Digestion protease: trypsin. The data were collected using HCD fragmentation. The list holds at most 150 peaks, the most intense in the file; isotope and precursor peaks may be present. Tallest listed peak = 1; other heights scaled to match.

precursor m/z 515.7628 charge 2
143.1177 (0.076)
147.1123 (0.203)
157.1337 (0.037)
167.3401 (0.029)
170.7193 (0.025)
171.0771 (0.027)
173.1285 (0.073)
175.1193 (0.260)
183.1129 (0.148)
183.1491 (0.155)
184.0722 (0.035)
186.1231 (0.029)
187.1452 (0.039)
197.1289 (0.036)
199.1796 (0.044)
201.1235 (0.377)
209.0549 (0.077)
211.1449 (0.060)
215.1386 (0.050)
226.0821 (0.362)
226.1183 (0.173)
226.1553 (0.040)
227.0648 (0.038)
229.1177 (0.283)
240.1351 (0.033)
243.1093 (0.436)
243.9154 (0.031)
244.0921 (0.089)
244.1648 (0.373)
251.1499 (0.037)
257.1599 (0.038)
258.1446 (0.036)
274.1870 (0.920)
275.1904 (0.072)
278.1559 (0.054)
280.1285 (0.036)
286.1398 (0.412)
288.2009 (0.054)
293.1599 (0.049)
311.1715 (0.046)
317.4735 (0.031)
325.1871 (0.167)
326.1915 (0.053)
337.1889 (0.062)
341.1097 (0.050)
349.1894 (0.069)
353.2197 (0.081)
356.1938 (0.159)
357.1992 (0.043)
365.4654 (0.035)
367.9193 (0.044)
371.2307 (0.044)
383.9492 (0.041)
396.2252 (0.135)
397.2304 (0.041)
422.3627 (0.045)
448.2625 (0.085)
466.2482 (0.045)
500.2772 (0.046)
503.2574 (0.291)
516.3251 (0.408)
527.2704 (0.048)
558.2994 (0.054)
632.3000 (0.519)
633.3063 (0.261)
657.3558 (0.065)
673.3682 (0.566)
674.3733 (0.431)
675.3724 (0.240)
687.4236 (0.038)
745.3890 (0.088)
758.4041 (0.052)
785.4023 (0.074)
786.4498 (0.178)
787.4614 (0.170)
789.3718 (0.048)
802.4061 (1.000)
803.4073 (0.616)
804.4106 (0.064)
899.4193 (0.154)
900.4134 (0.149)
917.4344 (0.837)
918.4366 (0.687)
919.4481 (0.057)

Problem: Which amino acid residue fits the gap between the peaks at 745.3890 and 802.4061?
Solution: They sit 57.0171 apart, and that matches glycine (G) (residue mass 57.0215).

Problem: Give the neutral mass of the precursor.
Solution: By the relation M = (m/z − 1.00728) × 2, M is 1029.511 Da.

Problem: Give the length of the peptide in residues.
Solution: Length: 9 residues.

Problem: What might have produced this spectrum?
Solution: IDGLENDVR
Certainty: 99%
Not ruled out: none found

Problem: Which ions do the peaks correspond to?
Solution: {"802.4061": "y7", "274.1870": "y2", "917.4344": "y8", "918.4366": "y8 13C", "803.4073": "y7 13C", "632.3000": "y5", "286.1398": "b3", "201.1235": "a2", "226.0821": "int EN-H2O", "503.2574": "y4", "229.1177": "b2", "633.3063": "y5 13C", "175.1193": "y1", "899.4193": "y8-H2O", "244.0921": "int EN", "745.3890": "y6", "275.1904": "y2 13C", "804.4106": "y7 13C2", "919.4481": "y8 13C2", "257.1599": "y2-NH3", "258.1446": "a3"}

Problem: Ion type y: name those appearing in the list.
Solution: y1, y2, y4, y5, y6, y7 and y8.